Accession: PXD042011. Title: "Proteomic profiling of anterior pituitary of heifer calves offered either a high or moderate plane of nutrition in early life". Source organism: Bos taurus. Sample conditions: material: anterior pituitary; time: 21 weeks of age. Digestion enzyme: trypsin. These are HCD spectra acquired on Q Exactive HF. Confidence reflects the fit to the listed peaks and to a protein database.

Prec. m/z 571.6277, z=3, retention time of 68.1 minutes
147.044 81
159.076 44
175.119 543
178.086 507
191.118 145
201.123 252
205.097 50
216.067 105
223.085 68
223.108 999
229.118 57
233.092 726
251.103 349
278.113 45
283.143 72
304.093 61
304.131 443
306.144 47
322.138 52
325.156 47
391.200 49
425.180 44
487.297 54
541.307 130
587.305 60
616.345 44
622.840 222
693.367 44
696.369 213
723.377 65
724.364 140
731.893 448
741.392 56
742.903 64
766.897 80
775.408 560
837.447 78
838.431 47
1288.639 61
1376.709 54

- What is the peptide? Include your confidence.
  YSAFYNLLHC(cam)LRR [very strong, 99%]

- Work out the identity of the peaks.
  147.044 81 unknown
159.076 44 SA internal
175.119 543 y(1)
178.086 507 unknown
191.118 145 unknown
201.123 252 unknown
205.097 50 unknown
216.067 105 unknown
223.085 68 unknown
223.108 999 a(2)
229.118 57 unknown
233.092 726 b(2)-H2O
251.103 349 b(2)
278.113 45 YN internal
283.143 72 unknown
304.093 61 unknown
304.131 443 b(3)-H2O
306.144 47 SAF internal
322.138 52 b(3)
325.156 47 unknown
391.200 49 YNL internal
425.180 44 FYN internal
487.297 54 unknown
541.307 130 y(8)++
587.305 60 y(4)-NH3
616.345 44 unknown
622.840 222 y(9)++
693.367 44 unknown
696.369 213 y(10)++
723.377 65 y(11)-NH3++
724.364 140 y(5)-NH3
731.893 448 y(11)++
741.392 56 y(5)
742.903 64 unknown
766.897 80 y(12)-NH3++
775.408 560 y(12)++
837.447 78 y(6)-NH3
838.431 47 unknown
1288.639 61 unknown
1376.709 54 unknown

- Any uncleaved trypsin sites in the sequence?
  No cut occurred after R12, so the count is 1.

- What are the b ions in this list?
  b2 and b3.

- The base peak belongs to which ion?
  The ion observed at m/z 223.108 is a(2). It represents the first 2 residues (YS), charge 1+, minus CO.

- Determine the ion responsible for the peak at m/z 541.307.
  m/z 541.307, ion y(8)++, the last 8 residues (NLLHCLRR), charge 2+.